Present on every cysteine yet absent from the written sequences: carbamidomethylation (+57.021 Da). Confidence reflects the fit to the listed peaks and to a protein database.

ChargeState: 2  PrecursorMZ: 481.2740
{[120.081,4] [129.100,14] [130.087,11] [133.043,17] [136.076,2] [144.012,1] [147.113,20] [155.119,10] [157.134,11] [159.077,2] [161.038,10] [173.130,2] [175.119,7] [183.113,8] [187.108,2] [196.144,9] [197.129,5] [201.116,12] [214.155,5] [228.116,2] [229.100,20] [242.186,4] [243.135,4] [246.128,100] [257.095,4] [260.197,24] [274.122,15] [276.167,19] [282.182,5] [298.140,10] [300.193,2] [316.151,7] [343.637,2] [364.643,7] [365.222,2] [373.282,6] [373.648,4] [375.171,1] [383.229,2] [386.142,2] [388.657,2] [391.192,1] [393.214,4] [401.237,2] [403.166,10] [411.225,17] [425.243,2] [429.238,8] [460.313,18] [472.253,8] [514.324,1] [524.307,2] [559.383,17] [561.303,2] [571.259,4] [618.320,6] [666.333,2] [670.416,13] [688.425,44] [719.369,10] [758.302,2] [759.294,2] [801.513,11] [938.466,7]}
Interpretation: CLEVSILK [very high, 99%]
Mods: only the fixed ones | Precursor error: +2.1 ppm | Intensity explained: 60% | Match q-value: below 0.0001 | Protein match: Nickel-responsive regulator (nikR, Q578T1) | Residues: 96-103 | Protein's organism: Brucella abortus | Neutral mass: 960.533 Da
Fragment assignments: 147.113 is y1, 260.197 is y2, 373.282 is y3, 460.313 is y4, 559.383 is y5, 688.425 is y6, 801.513 is y7, 274.122 is b2, 403.166 is b3, 130.087 is y1-NH3, 242.186 is y2-H2O, 670.416 is y6-H2O, 571.259 is b5-H2O, 133.043 is a1, 246.128 is a2, 375.171 is a3, 187.108 is int(VS), 243.135 is int(LE), 282.182 is int(VSI-H2O), 298.140 is int(EVS-H2O), 300.193 is int(VSI), 316.151 is int(EVS), 429.238 is int(LEVS)

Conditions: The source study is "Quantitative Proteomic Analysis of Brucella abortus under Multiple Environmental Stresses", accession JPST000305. The sample under study is from Brucella abortus. Conditions of this sample: strain: 104-M; material: cells. Protein cleavage by trypsin. Acquisition instrument: Q Exactive.